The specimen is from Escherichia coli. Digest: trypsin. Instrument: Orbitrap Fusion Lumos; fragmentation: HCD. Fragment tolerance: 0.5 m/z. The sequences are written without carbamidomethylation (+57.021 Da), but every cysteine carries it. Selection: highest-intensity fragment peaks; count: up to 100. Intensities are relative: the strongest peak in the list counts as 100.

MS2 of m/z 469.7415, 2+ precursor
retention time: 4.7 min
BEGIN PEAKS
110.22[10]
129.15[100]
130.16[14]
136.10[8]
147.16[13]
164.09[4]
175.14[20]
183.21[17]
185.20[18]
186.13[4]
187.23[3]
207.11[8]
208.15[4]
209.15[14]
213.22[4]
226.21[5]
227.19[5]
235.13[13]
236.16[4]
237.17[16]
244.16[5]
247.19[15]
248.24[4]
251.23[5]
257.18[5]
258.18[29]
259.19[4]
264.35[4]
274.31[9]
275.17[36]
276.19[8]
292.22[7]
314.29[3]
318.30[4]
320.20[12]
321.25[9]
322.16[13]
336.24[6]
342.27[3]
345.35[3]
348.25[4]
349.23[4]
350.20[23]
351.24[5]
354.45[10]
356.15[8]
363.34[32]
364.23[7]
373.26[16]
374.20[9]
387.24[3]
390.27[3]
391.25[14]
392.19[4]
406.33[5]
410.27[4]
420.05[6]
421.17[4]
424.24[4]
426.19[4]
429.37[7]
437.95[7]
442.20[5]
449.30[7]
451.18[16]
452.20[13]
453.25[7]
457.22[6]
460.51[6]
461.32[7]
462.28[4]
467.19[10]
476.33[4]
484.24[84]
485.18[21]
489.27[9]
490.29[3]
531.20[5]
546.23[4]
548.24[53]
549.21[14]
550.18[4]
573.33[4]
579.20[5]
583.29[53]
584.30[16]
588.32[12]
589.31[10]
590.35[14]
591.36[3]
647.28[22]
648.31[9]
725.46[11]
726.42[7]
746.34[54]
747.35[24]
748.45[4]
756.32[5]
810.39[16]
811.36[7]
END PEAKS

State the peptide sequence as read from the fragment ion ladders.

The uncharged mass of the precursor at m/z 469.7415 (2+) is 937.468 Da.

y series, C-terminal residue first, counted from water plus a proton (19.018):
y1 175.14: +156.12 = R
y2 322.16: +147.02 = tentatively F, or M(+15.99)
y3 451.18: +129.02 = E
y4 548.24: +97.06 = P
y5 647.28: +99.04 = V
y6 810.39: +163.11 = Y
Subtracting the last y ion from MH+: 128.09 = K/Q

b series from the N-terminal end, starting value H+ (1.007):
b2 292.22: +291.21 = possibly C(+57.02) + M, or K/Q + Y (order not shown)
b3 391.25: +99.03 = V

From these steps alone: (K/Q)YVPE{147.02}R.

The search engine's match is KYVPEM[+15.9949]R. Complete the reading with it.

- M[+15.9949]: calculated 147.035, observed 147.02
Whole peptide: calculated 937.469 Da, measured 937.468.

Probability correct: 0.99
Identified fragments:
y1 +R 175.14
y2 +M[+15.9949] 322.16
y3 +E 451.18
y4 +P 548.24
y5 +V 647.28
y6 +Y 810.39
b2 +KY 292.22
b3 +V 391.25
y4-NH3 531.20
b3-H2O 373.26
b6-H2O 746.34
a3 363.34
immonium Y 136.10
b3 isotope 392.19
y4 isotope 549.21
y5 isotope 648.31
y6 isotope 811.36